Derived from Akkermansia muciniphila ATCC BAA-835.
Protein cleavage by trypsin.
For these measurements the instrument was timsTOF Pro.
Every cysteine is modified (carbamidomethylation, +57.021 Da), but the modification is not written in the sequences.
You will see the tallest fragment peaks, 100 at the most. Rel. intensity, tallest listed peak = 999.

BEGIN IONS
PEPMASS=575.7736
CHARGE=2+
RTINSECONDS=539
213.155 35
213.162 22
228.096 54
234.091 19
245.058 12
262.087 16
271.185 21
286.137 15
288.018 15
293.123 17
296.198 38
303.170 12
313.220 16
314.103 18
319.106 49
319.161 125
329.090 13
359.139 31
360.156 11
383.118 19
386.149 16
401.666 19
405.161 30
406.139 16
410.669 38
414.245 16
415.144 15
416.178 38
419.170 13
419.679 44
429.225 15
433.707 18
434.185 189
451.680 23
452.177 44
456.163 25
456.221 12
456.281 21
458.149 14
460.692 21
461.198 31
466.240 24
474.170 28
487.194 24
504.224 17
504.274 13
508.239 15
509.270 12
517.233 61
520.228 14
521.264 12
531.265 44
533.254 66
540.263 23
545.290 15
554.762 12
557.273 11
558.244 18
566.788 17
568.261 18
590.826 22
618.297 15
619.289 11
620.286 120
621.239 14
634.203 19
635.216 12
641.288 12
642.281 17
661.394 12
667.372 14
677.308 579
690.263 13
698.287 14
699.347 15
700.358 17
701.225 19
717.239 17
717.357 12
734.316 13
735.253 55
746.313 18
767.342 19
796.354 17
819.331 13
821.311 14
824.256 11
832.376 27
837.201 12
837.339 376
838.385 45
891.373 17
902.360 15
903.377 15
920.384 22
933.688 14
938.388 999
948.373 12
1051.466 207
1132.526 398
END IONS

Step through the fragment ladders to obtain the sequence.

The uncharged mass of the precursor at m/z 575.7736 (2+) is 1149.533 Da.

y ladder (C-terminus first), start = water + proton (19.018):
y(n) 319.161: +300.143 = a gap that this step does not resolve
y(n) 434.185: +115.024 = D
y(n) 533.254: +99.069 = V
y(n) 620.286: +87.032 = S
y(n) 677.308: +57.022 = G
y(n) 837.339: +160.031 = C(+57.02)
y(n) 938.388: +101.049 = T
y(n) 1051.466: +113.078 = L/I
From the last y ion to the intact peptide (MH+): 99.07 = V

Here is the b series, read from the N-terminus and starting from a proton (1.007):
b2 213.162: +212.155 = maybe L/I + V; order not shown
b(n) 531.265: +318.103 = a gap that this step does not resolve
b(n) 618.297: +87.032 = S
b(n) 717.357: +99.060 = V
b(n) 832.376: +115.019 = D
From the end of the b ladder to the whole peptide (MH+, less water): 300.15 = a gap that this step does not resolve

Sequence with mass gaps: VLTCGSVD[gap 300.143]. I and L are not distinguished.

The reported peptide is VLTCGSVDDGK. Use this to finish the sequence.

Gap 300.143 -> DGK (300.143)
Its calculated mass is 1149.534 Da, and the precursor gives 1149.533.

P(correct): 99%
Peak assignments: 213.162 = b2 | 296.198 = b3-H2O | 319.106 = internal TCG | 319.161 = y3 | 406.139 = internal TCGS | 416.178 = y4-H2O | 419.170 = y8++ | 434.185 = y4 | 456.221 = b4-H2O | 460.692 = y9-H2O++ | 517.233 = y10-H2O++ | 531.265 = b5 | 533.254 = y5 | 618.297 = b6 | 620.286 = y6 | 677.308 = y7 | 699.347 = b7-H2O | 717.357 = b7 | 819.331 = y8-H2O | 832.376 = b8 | 837.339 = y8 | 920.384 = y9-H2O | 938.388 = y9 | 1051.466 = y10